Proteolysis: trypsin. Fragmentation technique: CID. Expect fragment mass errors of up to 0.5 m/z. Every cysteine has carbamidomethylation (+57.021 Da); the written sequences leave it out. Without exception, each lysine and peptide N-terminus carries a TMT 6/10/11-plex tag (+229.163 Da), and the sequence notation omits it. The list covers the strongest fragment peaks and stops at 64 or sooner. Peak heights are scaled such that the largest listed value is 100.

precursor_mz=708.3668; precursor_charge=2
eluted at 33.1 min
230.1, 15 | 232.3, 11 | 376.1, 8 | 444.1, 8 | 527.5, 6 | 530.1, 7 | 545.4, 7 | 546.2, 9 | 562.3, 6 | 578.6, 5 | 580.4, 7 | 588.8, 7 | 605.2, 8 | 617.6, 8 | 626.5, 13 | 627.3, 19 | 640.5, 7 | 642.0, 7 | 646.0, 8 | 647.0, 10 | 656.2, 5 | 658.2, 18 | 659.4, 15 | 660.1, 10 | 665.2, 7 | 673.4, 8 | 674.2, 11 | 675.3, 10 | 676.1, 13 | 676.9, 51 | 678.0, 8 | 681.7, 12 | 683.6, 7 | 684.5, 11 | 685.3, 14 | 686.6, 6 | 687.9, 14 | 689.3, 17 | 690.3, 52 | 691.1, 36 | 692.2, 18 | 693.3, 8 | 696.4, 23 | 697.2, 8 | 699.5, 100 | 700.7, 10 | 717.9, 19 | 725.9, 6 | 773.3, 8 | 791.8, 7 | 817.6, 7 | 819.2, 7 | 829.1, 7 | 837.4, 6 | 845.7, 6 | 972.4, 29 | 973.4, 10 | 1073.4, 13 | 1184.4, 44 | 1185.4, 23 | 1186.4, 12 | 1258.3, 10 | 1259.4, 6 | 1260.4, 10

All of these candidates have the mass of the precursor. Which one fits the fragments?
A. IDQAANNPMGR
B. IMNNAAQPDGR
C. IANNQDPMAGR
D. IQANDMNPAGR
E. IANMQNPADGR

Which one? B, IMNNAAQPDGR. Counting the matched b and y ions gives 4 for A, 7 for B, 5 for C, 4 for D and 4 for E.

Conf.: 90%
Labelled peaks: 699.5 = precursor-H2O++, 1184.4 = b9, 972.4 = b7, 1185.4 = b9 iso1, 685.3 = b4-NH3, 1073.4 = y10, 232.3 = y2, 674.2 = a4, 973.4 = b7 iso1, 697.2 = y7-NH3, 773.3 = b5, 444.1 = y4